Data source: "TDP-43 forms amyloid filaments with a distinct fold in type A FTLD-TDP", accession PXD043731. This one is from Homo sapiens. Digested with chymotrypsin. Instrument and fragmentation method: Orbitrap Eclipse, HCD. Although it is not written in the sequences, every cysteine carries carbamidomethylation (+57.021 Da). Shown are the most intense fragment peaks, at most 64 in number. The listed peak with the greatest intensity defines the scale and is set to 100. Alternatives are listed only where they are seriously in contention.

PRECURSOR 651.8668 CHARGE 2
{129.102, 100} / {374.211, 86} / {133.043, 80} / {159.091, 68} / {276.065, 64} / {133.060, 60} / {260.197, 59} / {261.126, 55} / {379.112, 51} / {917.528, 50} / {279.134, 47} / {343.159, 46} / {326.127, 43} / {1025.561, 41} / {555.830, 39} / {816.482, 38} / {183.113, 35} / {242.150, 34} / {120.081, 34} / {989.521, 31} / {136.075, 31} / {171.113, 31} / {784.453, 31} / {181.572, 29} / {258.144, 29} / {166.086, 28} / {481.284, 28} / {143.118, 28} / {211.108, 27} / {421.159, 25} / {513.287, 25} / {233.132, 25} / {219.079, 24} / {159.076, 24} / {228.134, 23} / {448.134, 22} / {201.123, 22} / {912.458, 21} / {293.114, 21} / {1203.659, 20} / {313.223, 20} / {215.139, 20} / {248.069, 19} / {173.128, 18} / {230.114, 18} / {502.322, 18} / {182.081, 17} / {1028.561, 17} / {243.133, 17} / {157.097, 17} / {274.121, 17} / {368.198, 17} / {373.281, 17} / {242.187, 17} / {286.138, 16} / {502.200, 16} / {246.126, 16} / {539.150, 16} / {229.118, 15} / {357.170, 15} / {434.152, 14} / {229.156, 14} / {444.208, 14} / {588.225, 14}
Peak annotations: 260.20 y2+ | 373.28 y3+ | 502.32 y4+ | 816.48 y7+ | 917.53 y8+ | 1203.66 y11+ | 157.10 b2+ | 258.14 b3+ | 242.19 y2-H2O+ | 1028.56 y9-NH3+ | 129.10 a2+ | 444.21 internal SQVE
Ranking:
  VGTQTSQVEIKL, probability 99%
Modifications: none | Formula: C56H99N15O20 | Theoretical neutral mass: 1301.7191 Da | Protein match: Protein flightless-1 homolog (FLII, Q13045) | Protein's organism: Homo sapiens | Observed mass: 1301.719 Da | Order not fixed by the main ion series: S6-V8, K11-L12